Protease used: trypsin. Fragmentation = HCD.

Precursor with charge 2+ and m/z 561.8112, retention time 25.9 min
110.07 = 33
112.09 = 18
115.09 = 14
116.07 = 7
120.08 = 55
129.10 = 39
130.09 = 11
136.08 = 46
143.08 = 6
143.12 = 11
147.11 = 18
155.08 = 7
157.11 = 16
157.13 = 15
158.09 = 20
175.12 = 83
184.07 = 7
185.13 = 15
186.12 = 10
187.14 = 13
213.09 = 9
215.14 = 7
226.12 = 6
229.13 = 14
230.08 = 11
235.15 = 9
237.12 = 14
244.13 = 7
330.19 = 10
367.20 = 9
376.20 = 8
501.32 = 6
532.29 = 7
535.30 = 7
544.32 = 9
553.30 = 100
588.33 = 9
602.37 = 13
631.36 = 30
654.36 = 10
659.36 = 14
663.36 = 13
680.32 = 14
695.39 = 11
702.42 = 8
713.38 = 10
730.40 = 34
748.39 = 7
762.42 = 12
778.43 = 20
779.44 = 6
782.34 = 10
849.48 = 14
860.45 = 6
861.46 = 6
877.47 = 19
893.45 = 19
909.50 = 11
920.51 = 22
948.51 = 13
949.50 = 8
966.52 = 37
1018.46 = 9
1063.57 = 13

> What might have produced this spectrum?
RGFVQAAFAR
Confidence in the match: 99%

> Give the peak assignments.
112.09 → immonium R-NH3
115.09 → internal AA-CO
120.08 → immonium F
143.08 → internal AA
157.11 → y1-H2O
158.09 → y1-NH3
175.12 → y1
229.13 → y2-NH3
330.19 → b6 2+
376.20 → y3-NH3
535.30 → y5
553.30 → precursor-NH3 2+
588.33 → b5
659.36 → b6
663.36 → y6
713.38 → b7-NH3
730.40 → b7
762.42 → y7
849.48 → a8
860.45 → b8-NH3
877.47 → b8
909.50 → y8
920.51 → a9
948.51 → b9
949.50 → y9-NH3
966.52 → y9

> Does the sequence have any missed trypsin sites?
1 skipped, after R1.